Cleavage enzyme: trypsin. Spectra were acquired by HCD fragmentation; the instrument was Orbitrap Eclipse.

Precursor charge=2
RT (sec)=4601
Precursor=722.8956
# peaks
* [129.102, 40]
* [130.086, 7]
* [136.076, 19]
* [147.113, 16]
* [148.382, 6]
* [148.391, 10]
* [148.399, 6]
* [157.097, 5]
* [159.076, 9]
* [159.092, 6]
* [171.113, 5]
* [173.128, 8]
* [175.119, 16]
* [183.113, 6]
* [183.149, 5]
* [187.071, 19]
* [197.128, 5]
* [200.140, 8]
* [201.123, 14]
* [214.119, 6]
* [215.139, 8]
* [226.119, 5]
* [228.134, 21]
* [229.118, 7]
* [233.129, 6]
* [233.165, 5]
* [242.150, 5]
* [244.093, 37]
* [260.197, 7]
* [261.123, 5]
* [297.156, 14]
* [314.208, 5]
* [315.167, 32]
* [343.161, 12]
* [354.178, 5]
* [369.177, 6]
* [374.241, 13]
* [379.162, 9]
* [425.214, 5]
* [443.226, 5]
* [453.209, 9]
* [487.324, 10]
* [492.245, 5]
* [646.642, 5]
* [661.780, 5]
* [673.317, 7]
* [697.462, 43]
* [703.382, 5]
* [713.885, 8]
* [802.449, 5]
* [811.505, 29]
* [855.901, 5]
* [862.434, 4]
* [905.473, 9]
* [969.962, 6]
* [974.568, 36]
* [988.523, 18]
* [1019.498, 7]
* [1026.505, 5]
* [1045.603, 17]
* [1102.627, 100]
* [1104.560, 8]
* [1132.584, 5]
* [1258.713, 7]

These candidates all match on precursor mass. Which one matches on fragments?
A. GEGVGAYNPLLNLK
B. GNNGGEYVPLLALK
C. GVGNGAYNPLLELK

It's A: GEGVGAYNPLLNLK.

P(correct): 99%
Peak labels: 129.102 = y1-H2O, 130.086 = y1-NH3, 136.076 = imm(Y), 147.113 = y1, 157.097 = internal GV, 159.076 = a2, 187.071 = b2, 200.140 = internal LN-CO, 214.119 = internal GVG, 228.134 = internal LN, 244.093 = b3, 260.197 = y2, 315.167 = a4, 343.161 = b4, 374.241 = y3, 453.209 = b6-H2O, 487.324 = y4, 697.462 = y6, 713.885 = precursor-H2O++, 811.505 = y7, 974.568 = y8, 1045.603 = y9, 1102.627 = y10, 1258.713 = y12